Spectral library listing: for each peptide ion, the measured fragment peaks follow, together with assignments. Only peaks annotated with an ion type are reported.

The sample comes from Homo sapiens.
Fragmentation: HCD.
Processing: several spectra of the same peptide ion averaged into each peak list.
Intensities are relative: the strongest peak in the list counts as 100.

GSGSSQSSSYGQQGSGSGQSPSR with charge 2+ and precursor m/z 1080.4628
175.119 18 y1
216.098 5 SQ internal
359.204 46 y3
446.236 31 y4
631.313 37 y6
775.366 33 y8
862.398 9 y9
919.420 100 y10
1047.480 36 y11
1232.560 90 y13
1395.618 44 y14
1482.662 28 y15
1569.693 44 y16
1656.713 49 y17
Certainty: high, 99%

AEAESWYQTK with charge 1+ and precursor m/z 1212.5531
129.102 4 y1-18
136.075 9 Imm-Y
147.113 5 y1
159.091 9 Imm-W
201.087 29 b2
230.113 4 QT internal
230.150 8 y2-18
246.124 7 SW-28 internal
248.160 25 y2
270.108 7 AES-18 internal
272.124 14 b3
274.119 23 SW internal
288.119 14 AES internal
292.128 18 YQ internal
350.150 4 WY internal
358.208 35 y3-18
376.219 44 y3
393.178 7 YQT internal
401.167 14 b4
419.170 5 SWY-18 internal
437.182 10 SWY internal
470.188 8 b5-18
474.200 4 AESW internal
478.210 7 WYQ internal
488.200 12 b5
521.274 5 y4-18
539.282 100 y4
565.241 4 SWYQ internal
646.287 19 a6
656.267 26 b6-18
674.278 23 b6
725.359 39 y5
809.347 8 a7
812.392 48 y6
819.332 21 b7-18
837.339 16 b7
941.433 11 y7
947.389 7 b8-18
965.402 8 b8
1012.476 26 y8
1066.451 9 b9
1194.541 31 precursor-18
1195.526 11 precursor-17
Certainty: high, 99%